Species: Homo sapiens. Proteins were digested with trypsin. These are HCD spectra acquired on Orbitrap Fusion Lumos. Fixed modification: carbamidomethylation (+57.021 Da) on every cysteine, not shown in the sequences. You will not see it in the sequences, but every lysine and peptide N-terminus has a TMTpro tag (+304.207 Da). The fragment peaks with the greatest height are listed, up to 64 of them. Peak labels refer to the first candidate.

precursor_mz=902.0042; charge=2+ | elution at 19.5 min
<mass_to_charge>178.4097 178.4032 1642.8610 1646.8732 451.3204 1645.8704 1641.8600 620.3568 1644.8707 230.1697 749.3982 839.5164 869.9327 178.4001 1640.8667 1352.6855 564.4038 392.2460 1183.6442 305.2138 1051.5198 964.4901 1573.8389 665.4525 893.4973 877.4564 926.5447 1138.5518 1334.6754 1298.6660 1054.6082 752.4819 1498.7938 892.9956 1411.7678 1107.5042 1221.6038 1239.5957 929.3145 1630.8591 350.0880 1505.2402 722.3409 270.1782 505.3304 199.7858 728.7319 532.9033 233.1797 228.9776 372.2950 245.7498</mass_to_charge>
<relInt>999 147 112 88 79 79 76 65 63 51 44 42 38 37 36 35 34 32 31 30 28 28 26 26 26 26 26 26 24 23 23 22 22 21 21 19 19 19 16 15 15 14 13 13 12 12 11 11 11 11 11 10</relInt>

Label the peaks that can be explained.
451.3204 [y1] | 564.4038 [y2] | 665.4525 [y3] | 752.4819 [y4] | 839.5164 [y5] | 926.5447 [y6] | 1054.6082 [y7] | 1183.6442 [y8] | 1298.6660 [y9] | 1411.7678 [y10] | 392.2460 [b1] | 505.3304 [b2] | 620.3568 [b3] | 749.3982 [b4] | 877.4564 [b5] | 964.4901 [b6] | 1051.5198 [b7] | 1138.5518 [b8] | 1239.5957 [b9] | 1352.6855 [b10] | 1334.6754 [b10-H2O] | 892.9956 [parent-H2O++] | 893.4973 [parent-NH3++] | 305.2138 [cleaved tag]

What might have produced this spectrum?
SLDEQSSSTLK [99%]